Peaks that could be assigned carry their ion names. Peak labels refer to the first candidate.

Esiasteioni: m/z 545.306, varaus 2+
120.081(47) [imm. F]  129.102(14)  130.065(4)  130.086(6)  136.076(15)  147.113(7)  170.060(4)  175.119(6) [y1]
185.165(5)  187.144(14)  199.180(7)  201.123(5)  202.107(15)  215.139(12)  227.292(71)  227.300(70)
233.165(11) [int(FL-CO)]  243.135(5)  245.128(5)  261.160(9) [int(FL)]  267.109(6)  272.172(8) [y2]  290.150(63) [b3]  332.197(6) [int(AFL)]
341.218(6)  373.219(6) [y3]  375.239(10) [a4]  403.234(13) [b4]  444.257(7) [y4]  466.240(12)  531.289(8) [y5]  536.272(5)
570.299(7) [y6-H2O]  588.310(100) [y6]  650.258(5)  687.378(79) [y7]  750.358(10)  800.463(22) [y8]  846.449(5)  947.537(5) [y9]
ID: AAFLVGSATPR [99%]
Molecular formula: C49H80N14O14; Monoisotopic mass: 1088.5978 Da; Order taken from the database: none

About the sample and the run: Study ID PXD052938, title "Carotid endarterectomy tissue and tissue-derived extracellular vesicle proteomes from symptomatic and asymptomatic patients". The sample was obtained from Homo sapiens. For digestion, trypsin was used. Instrument: Orbitrap Exploris 480; fragmentation: HCD.